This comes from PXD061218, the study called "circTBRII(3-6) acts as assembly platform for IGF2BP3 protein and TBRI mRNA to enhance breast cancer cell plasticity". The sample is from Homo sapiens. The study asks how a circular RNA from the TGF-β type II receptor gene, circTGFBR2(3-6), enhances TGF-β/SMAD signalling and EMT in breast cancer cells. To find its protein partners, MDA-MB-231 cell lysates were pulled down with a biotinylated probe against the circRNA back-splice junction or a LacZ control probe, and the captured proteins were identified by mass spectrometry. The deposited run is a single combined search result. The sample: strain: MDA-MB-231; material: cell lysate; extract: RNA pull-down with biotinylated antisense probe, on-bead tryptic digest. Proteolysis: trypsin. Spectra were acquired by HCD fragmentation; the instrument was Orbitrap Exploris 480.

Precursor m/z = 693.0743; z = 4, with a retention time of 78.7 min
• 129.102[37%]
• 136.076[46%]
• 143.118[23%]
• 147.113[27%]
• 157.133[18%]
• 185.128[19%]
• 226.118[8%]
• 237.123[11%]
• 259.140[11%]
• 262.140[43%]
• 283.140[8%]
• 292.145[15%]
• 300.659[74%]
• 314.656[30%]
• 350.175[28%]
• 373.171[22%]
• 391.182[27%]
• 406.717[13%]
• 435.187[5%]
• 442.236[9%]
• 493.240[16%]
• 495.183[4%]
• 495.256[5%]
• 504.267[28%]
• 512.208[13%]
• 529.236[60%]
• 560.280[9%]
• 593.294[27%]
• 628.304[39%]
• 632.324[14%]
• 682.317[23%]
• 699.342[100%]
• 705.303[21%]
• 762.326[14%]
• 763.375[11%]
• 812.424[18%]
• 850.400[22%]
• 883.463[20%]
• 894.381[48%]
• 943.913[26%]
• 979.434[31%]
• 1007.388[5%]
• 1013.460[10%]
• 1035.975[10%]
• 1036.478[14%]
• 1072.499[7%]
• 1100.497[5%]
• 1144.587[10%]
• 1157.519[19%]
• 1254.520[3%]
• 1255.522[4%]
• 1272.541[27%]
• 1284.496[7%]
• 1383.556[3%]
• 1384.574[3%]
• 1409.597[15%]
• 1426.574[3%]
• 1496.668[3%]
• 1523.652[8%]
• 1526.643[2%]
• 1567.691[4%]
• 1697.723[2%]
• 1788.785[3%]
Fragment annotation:
  129.10 y1-H2O
  136.08 immonium Y
  147.11 y1
  157.13 AI-CO internal
  185.13 AI internal
  262.14 y2
  283.14 b3-H2O
  314.66 b6++
  350.18 b7++
  373.17 y3-H2O
  391.18 y3
  406.72 b8++
  442.24 b9++
  504.27 y4
  512.21 b5-NH3
  529.24 b5
  628.30 b6
  632.32 y5
  682.32 b7-NH3
  699.34 b7
  705.30 y12++
  762.33 y13++
  812.42 b8
  850.40 y7
  883.46 b9
  894.38 y15++
  943.91 y16++
  979.43 y17++
  1013.46 y8
  1035.98 y18++
  1036.48 y18++ isotope
  1100.50 y9
  1157.52 y10
  1254.52 y11-H2O
  1255.52 y11-NH3
  1272.54 y11
  1409.60 y12
  1523.65 y13
Plausible peptides:
#1 DGKNNVAIAVTYNHDGSYSMQIEDK - 99%
Mods: none; Theoretical neutral mass: 2768.2712 Da; Error: -1.1 ppm; Cleavages seen: 18 of 24; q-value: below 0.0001; Measured neutral mass: 2768.268 Da; Stretches of unproven order: D1-N5, T11-Y12, S19-M20